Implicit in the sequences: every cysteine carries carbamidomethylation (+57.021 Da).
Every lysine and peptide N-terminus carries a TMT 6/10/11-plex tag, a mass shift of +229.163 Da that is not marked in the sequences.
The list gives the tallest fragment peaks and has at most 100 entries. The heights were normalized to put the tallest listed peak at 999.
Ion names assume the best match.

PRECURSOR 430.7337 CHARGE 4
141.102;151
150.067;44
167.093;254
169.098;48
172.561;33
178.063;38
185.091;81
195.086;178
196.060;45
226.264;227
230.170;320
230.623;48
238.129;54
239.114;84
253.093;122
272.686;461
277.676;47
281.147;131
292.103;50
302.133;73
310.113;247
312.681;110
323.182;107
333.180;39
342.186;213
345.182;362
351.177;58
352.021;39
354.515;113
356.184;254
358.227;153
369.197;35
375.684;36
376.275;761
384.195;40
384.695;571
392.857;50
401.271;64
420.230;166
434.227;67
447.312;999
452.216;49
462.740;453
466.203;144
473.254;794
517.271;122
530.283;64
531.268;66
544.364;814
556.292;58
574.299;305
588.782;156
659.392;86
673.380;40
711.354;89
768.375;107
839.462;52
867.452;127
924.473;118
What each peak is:
ion	m/z
int. PA-CO	141.102
int. HG-CO	167.093
int. PA	169.098
int. HG	195.086
cleaved tag	230.170
int. TH	239.114
int. HD	253.093
y3^2	272.686
int. GHD	310.113
int. HGVG	351.177
b8^3	354.515
b4^2	356.184
b1	358.227
y1	376.275
b5^2	384.695
b9^3	392.857
b6^2	434.227
y2	447.312
b7^2	462.740
b2	473.254
b8^2	531.268
y3	544.364
b3-H2O	556.292
b3	574.299
b9^2	588.782
y4	659.392
b4	711.354
b5	768.375
b6	867.452
b7	924.473
Ranking:
1. QDTHGVGHDPAK, very strong, 99%
Modified residues: only the fixed ones
Molecular formula: C68[13C]8H120N20[15N]2O23
Theoretical neutral mass: 1718.9106 Da
Error: -2.8 ppm
Intensity explained: 76%
Cleavages seen: 11 of 11
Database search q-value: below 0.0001
Protein match: G patch domain-containing protein 4 (GPATCH4, Q5T3I0)
Position in protein: 47-58
Taxon: Homo sapiens
Stretches of unproven order: none

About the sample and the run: The sample was obtained from Homo sapiens. Conditions of this sample: strain: SaOS-2; material: osteosarcoma cells; tmt mix: MST4 overexpression and empty vector control, three replicates each. Digestion of the proteins employed trypsin. Fragmentation by HCD; spectra measured on Orbitrap Fusion.